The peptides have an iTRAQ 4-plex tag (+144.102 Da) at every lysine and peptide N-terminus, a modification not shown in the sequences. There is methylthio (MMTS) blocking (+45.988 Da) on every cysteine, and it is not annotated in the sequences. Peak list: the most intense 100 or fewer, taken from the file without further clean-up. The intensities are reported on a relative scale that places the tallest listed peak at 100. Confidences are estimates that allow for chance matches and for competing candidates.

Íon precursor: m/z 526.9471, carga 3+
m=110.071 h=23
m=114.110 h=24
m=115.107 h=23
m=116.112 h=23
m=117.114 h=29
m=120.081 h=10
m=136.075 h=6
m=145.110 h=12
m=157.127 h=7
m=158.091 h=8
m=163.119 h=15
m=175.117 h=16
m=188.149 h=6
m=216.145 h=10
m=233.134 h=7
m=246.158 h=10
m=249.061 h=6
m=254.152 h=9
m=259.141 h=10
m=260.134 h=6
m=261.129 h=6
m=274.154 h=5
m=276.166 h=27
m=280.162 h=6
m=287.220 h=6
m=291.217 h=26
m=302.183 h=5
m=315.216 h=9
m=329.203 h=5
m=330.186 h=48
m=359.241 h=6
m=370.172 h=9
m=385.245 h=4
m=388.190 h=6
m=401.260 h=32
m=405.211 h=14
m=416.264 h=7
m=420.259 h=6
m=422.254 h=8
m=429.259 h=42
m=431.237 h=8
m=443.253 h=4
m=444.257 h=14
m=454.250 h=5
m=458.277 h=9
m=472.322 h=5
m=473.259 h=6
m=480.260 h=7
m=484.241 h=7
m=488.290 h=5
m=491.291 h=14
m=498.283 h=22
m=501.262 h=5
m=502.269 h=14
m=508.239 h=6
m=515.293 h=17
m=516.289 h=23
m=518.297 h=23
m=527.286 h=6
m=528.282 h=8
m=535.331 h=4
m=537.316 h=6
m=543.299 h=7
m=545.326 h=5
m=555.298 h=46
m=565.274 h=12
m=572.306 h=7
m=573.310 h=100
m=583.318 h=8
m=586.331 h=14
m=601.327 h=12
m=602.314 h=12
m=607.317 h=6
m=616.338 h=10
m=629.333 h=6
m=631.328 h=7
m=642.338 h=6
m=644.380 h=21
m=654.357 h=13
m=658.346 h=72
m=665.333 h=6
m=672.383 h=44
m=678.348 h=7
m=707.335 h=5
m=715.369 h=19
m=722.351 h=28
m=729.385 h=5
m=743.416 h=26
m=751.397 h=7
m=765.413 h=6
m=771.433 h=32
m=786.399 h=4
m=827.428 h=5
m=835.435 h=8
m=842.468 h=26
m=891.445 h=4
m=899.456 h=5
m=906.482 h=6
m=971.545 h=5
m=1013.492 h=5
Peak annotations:
| m/z | ion |
|---|---|
| 114.110 | reporter |
| 115.107 | reporter |
| 116.112 | reporter |
| 117.114 | reporter |
| 136.075 | immonium Y |
| 145.110 | cleaved tag |
| 287.220 | a2 |
| 291.217 | y1 |
| 315.216 | b2 |
| 416.264 | a3 |
| 420.259 | y2 |
| 444.257 | b3 |
| 491.291 | y3 |
| 515.293 | b4 |
| 586.331 | b5 |
| 654.357 | y4 |
| 715.369 | b6 |
| 751.397 | y5 |
Proposed sequence: GIEAAELPYAEK - strong
Mods: only the fixed ones | From protein: Aldo/keto reductase (DN052_13790, A0A2W1KC93) | Location: 184-195 | Organism: Acidithiobacillus ferrooxidans | Stretches of unproven order: G1-I2
Apparently also in the isolation window: ANVSGVALGM(ox)IETR (3+, m/z 526.62): y1 175.117, y2 276.166, b2 330.186, y3 405.211, b3 429.259, b4 516.289, b5 573.310, b6 672.383, y6 722.351, b7 743.416, y7 835.435

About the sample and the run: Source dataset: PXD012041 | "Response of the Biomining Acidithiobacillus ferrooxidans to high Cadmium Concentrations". The analysed material came from Acidithiobacillus ferrooxidans ATCC 53993. Enzyme: trypsin. Instrument: TripleTOF 5600.